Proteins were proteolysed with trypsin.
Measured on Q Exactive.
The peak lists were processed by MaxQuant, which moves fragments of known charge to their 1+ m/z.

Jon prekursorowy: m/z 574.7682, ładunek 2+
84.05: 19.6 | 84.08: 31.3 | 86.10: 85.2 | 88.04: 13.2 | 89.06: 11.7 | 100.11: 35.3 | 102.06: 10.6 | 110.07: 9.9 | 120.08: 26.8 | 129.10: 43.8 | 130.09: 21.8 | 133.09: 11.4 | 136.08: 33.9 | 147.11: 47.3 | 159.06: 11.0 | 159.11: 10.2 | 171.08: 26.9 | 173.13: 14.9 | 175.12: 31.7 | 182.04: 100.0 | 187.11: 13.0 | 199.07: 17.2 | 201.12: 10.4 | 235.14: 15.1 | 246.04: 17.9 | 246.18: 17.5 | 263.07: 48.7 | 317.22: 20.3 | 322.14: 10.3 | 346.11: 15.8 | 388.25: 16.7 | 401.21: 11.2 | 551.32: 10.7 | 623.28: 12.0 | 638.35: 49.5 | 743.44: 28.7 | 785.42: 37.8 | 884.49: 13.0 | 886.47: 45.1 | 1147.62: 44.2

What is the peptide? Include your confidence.
DM(+15.99)TFSYAAVK
Confidence in the match: 99%

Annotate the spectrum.
638.35: y6
263.07: b2
147.11: y1
886.47: y8
129.10: y1-H2O
785.42: y7
136.08: imm Y
84.08: imm K-NH3
120.08: imm F
130.09: y1-NH3
317.22: y3
246.18: y2
199.07: b2-CH4SO
388.25: y4
346.11: b3-H2O
88.04: a1
551.32: y5
322.14: internal SYA

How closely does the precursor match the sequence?
The theoretical m/z is 574.7683, which gives an error of -0.1 ppm.

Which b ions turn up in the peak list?
b2.